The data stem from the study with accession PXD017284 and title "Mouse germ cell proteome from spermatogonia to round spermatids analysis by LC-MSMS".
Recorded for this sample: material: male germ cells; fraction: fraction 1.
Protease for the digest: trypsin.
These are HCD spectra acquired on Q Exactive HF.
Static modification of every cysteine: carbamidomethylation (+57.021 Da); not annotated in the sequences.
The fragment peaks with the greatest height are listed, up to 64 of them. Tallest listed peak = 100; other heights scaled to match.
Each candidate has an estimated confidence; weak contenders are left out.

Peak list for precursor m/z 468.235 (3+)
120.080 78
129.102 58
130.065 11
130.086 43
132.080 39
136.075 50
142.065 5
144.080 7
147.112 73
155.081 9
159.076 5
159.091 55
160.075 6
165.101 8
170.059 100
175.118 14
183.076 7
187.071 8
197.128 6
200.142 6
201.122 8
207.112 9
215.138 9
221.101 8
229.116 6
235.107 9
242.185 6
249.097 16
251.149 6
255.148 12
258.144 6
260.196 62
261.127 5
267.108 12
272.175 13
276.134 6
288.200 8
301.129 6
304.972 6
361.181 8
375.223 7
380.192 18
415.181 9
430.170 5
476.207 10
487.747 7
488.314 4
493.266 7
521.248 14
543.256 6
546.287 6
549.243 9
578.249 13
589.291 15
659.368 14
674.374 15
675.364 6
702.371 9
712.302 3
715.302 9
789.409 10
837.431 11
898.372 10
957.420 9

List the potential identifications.
WIEHYGEIDIK (0.99)

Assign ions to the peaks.
129.10: y1-H2O; 130.09: y1-NH3; 136.08: Imm-Y; 147.11: y1; 159.09: Imm-W; 242.19: y2-H2O; 260.20: y2; 272.18: a2; 375.22: y3; 380.19: int IEH; 415.18: int GEID; 430.17: int EHY; 487.75: y8 2+; 543.26: int IEHY; 674.37: y6; 837.43: y7
Likely also present: FSILDADR (2+), giving 175.12: y1; 235.11: b2; 361.18: y3; 476.21: y4; 589.29: y5; 702.37: y6; 789.41: y7